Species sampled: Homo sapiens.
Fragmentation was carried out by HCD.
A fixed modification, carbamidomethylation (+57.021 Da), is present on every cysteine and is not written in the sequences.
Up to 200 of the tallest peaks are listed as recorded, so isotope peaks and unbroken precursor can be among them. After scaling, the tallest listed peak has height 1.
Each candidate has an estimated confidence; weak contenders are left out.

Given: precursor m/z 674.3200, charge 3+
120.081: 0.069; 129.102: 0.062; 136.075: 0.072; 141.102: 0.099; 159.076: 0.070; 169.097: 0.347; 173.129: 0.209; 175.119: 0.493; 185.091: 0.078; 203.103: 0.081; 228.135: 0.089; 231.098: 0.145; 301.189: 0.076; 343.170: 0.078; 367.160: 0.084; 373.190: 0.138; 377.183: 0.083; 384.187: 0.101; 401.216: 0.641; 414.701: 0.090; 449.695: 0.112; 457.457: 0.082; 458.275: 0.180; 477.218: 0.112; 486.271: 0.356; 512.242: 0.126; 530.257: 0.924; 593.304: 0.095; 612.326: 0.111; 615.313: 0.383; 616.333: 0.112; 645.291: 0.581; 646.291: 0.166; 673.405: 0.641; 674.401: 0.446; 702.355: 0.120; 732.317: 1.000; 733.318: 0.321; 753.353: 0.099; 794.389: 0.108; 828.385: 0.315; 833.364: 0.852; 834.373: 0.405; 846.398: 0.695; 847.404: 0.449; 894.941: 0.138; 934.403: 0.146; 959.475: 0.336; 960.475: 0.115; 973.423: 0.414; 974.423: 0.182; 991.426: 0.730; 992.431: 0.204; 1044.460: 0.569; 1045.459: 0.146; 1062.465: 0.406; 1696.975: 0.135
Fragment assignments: 175.119 -> y1 +R; 401.216 -> y3 +PE; 530.257 -> y4 +E; 645.291 -> y5 +D; 732.317 -> y6 +S; 833.364 -> y7 +T; 934.403 -> y8 +T; 991.426 -> y9 +G; 1062.465 -> y10 +A; 169.097 -> b2 +PA; 373.190 -> b4 +FG; 486.271 -> b5 +L; 615.313 -> b6 +E; 702.355 -> b7 +S; 846.398 -> b9 +SG; 959.475 -> b10 +I; 384.187 -> y3-17; 512.242 -> y4-18; 973.423 -> y9-18; 1044.460 -> y10-18; 828.385 -> b9-18; 141.102 -> a2; 458.275 -> a5; 159.076 -> internal GT; 185.091 -> internal TT-18; 203.103 -> internal TT; 120.081 -> Imm-F; 646.291 -> y5 13C; 733.318 -> y6 13C; 834.373 -> y7 13C; 847.404 -> b9 13C; 960.475 -> b10 13C; 974.423 -> y9-18 13C; 992.431 -> y9 13C; 1045.459 -> y10-18 13C
Candidates:
  PAFGLESSGIAGTTSDEPER, 99%
PTMs: none | Theoretical neutral mass: 2019.9385 Da | Taxon: Homo sapiens | Neutral mass: 2019.938 Da | Stretches of unproven order: P1-A2, F3-G4, S8-G9, P18-E19